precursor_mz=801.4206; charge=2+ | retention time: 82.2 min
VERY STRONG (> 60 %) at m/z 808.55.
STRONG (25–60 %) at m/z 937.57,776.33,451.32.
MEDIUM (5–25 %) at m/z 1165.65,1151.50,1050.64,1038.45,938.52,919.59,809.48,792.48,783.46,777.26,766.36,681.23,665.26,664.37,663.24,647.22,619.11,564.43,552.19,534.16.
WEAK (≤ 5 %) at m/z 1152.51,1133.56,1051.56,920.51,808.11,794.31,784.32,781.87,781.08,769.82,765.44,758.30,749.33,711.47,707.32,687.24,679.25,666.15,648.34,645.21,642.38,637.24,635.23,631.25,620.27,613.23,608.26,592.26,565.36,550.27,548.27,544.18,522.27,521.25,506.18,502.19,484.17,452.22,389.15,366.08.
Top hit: YSDADIEPFLK[TMTpro]
Estimated confidence: 0.99
Next best: none
PTMs: a TMTpro tag on K11; Elemental formula: C68[13C]7H113N13[15N]2O23; Backbone bonds with an ion: 8 of 10; Protein match: Cytoskeleton-associated protein 5 (CKAP5, Q14008); Location: 1860-1870; Species: Homo sapiens; Neutral mass: 1600.827 Da
Marked peaks: {"y4": 808.55, "y5": 937.57, "y1": 451.32, "b7-H2O": 776.33, "b6": 665.26, "y2": 564.43, "y4 isotope": 809.48, "b10": 1151.50, "y6": 1050.64, "b5": 552.19, "precursor-H2O(2+)": 792.48, "y5 isotope": 938.52, "y5-H2O": 919.59, "b6-H2O": 647.22, "a7": 766.36, "b5-H2O": 534.16, "y7": 1165.65, "b7-H2O isotope": 777.26, "b9": 1038.45, "b6 isotope": 666.15, "y3": 711.47, "b10 isotope": 1152.51, "b7": 794.31, "a6": 637.24, "y1 isotope": 452.22, "y2 isotope": 565.36, "b3": 366.08, "b6-H2O isotope": 648.34, "y6 isotope": 1051.56, "b10-H2O": 1133.56}

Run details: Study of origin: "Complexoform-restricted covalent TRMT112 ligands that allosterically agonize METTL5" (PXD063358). Source organism: Homo sapiens. The sample: strain: Ramos; material: cells; extract: streptavidin enrichment of probe-labelled proteins (protein-directed ABPP); method: TMT multiplex, MS3, Orbitrap; multiplexed conditions: DMSO or competitors FWG-1A, FWG-1B, FWG-2A, FWG-2B (50 µM, 3 h) followed by alkyne probes FWG-3A, FWG-3B, FWG-4A, FWG-4B (10 µM, 1 h); fraction: 05. Proteins were subjected to digestion with trypsin. Fragmentation mode: CID. Low-resolution MS/MS; allow 0.5 m/z on fragment masses.